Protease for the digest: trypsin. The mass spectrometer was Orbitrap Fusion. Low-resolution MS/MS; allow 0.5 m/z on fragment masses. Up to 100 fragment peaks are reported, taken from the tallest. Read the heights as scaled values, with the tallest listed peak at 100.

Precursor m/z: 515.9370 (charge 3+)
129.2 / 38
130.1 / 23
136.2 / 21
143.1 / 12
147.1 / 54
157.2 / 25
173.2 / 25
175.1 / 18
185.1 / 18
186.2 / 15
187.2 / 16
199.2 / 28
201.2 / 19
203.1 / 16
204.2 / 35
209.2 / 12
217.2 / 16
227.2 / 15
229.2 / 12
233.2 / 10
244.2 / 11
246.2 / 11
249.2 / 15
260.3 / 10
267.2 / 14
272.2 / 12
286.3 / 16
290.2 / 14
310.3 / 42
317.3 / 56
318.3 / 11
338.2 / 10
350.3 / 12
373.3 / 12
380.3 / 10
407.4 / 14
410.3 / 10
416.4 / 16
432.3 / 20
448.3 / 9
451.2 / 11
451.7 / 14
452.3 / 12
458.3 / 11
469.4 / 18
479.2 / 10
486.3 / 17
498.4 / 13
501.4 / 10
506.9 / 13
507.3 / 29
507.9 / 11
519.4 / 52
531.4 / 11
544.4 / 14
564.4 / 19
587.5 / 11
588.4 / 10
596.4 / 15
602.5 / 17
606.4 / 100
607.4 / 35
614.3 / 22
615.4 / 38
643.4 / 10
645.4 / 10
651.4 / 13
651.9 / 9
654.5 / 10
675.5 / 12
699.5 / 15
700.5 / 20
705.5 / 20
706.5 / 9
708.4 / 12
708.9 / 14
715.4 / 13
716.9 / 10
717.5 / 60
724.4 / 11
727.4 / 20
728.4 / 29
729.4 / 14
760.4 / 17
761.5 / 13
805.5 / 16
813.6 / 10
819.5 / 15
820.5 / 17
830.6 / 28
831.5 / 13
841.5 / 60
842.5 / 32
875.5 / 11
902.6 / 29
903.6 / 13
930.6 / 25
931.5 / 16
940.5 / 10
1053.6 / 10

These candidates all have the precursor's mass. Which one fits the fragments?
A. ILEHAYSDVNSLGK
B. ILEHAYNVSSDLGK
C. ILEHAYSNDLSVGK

B

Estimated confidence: high, 99%
Ions assigned:
129.2  y1-18
136.2  Imm-Y
147.1  y1
187.2  y2-17
199.2  a2
204.2  y2
227.2  b2
317.3  y3
338.2  b3-18
410.3  y8(2+)
432.3  y4
501.4  y5-18
519.4  y5
564.4  b5
606.4  y6
607.4  y6 M+1
615.4  b11(2+)
700.5  b13(2+)
705.5  y7
706.5  y7 M+1
716.9  y13(2+)
727.4  b6
819.5  y8
841.5  b7
842.5  b7 M+1
940.5  b8
1053.6  y10